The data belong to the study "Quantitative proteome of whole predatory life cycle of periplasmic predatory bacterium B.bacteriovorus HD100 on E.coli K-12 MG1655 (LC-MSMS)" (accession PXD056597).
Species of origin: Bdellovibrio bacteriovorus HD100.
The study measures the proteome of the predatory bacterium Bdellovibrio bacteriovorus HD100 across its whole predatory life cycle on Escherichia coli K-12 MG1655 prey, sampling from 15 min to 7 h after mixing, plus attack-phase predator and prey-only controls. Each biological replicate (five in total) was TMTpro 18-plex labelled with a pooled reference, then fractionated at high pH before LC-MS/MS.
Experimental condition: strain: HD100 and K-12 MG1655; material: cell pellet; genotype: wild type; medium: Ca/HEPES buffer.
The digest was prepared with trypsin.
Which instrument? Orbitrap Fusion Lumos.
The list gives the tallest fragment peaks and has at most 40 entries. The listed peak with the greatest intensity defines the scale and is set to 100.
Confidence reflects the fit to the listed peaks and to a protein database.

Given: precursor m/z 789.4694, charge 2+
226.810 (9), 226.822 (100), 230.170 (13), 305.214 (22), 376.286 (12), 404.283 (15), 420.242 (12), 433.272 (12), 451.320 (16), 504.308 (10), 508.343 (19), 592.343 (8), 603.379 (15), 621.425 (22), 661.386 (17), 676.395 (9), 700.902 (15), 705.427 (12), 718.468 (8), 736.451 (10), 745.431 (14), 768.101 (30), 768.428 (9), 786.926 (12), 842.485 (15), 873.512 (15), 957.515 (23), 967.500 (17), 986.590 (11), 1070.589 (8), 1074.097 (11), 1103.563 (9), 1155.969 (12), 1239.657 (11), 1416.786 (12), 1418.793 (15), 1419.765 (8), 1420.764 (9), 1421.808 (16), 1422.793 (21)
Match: [TMTpro]-VGMLHDIGK[TMTpro]
P(correct): 99%
Mods: a TMTpro tag on the N-terminus and a TMTpro tag on K9
Chemical formula: C58[13C]14H122N14[15N]4O18S
Calculated mass: 1576.9256 Da
Cleavages seen: 7 of 8
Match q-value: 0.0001
Protein: Ribonuclease Y 2 (rny2, Q6ML54)
Location: 367-375
Organism: Bdellovibrio bacteriovorus
Observed mass: 1576.924 Da
Interpreted peaks:
| m/z | ion |
|---|---|
| 451.320 | y(1) +K[TMTpro] |
| 508.343 | y(2) +G |
| 621.425 | y(3) +I |
| 736.451 | y(4) +D |
| 873.512 | y(5) +H |
| 986.590 | y(6) +L |
| 404.283 | b(1) +[TMTpro]-V |
| 592.343 | b(3) +GM |
| 705.427 | b(4) +L |
| 842.485 | b(5) +H |
| 957.515 | b(6) +D |
| 1070.589 | b(7) +I |
| 376.286 | a(1) |
| 305.214 | whole tag |